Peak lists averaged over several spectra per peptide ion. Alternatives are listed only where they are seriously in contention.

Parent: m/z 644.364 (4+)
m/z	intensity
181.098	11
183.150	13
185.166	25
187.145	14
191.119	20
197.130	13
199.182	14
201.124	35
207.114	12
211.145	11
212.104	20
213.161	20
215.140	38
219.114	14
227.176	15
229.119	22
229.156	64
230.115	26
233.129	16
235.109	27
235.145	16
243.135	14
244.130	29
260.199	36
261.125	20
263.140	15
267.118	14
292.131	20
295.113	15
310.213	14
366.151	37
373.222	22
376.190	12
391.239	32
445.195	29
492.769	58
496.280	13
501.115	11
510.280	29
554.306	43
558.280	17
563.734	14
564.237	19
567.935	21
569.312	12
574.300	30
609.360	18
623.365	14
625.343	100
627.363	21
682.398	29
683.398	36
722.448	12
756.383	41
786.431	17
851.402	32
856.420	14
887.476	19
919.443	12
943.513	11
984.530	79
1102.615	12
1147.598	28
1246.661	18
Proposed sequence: LTIADLIYQALIVYPTYIHPTR (prob. 99%)
Modifications: none
Chemical formula: C123H192N28O32
Calculated mass: 2573.4257 Da
Explained intensity: 29%
Backbone bonds with an ion: 10 of 21
Order not fixed by the main ion series: L1-T2, I3-A10, P20-R22
Peaks accounted for: 373.222 is y3 | 510.280 is y4 | 623.365 is y5 | 786.431 is y6 | 887.476 is y7 | 984.530 is y8 | 492.769 is y8(2+) | 1147.598 is y9 | 574.300 is y9(2+) | 1246.661 is y10 | 215.140 is b2 | 1102.615 is b10 | 197.130 is b2-H2O | 310.213 is b3-H2O | 496.280 is b5-H2O | 609.360 is b6-H2O | 722.448 is b7-H2O | 187.145 is a2

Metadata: Sample species: Escherichia coli. Precursors were fragmented using HCD.